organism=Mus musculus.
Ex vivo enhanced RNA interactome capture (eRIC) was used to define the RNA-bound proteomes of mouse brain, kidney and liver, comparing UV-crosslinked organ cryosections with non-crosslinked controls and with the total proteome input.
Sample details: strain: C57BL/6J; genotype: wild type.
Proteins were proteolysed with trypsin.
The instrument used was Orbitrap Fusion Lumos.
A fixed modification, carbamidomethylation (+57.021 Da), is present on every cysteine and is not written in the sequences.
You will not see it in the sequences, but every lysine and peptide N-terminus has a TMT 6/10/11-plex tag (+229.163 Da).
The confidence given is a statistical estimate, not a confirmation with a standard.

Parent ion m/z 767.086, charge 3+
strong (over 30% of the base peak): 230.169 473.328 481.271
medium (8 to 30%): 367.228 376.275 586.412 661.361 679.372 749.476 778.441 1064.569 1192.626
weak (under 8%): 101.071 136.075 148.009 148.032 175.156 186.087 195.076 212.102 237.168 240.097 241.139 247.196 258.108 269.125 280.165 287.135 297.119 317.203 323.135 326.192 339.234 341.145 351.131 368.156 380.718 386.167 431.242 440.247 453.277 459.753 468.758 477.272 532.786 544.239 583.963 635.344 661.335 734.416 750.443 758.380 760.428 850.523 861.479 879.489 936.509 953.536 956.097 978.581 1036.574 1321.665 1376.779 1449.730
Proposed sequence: HNPTVTGQQEQTYLPK
Match probability: 99%
Modified residues: only the fixed ones; Formula: C96[13C]8H165N25[15N]2O31; Calculated mass: 2298.2374 Da; Backbone bonds with an ion: 14 of 15; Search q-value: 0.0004; Protein: La-related protein 4 (Larp4, Q8BWW4); Position in protein: 408-423; Stretches of unproven order: P3-T4
Identified fragments: 473.328 (y2); 230.169 (tag ion); 481.271 (b2); 778.441 (b5); 376.275 (y1); 679.372 (b4); 586.412 (y3); 367.228 (b1); 661.361 (b4-H2O); 1192.626 (b9); 749.476 (y4); 1064.569 (b8); 879.489 (b6); 240.097 (int(QE-H2O)); 258.108 (int(QE)); 750.443 (a5); 212.102 (int(NP)); 936.509 (b7); 850.523 (y5); 431.242 (b6-H2O^2); 532.786 (b8^2); 1036.574 (a8); 287.135 (int(TGQ)); 186.087 (int(GQ)); 440.247 (b6^2); 136.075 (immonium Y); 237.168 (y2^2); 386.167 (int(QQE)); 453.277 (a2); 661.335 (b10^2); 241.139 (b2^2); 380.718 (b5-H2O^2); 339.234 (a1); 459.753 (b7-H2O^2); 760.428 (b5-H2O); 468.758 (b7^2); 1449.730 (b11); 978.581 (y6); 101.071 (immonium Q); 368.156 (int(QQE-H2O)); 1321.665 (b10); 269.125 (int(TGQ-H2O))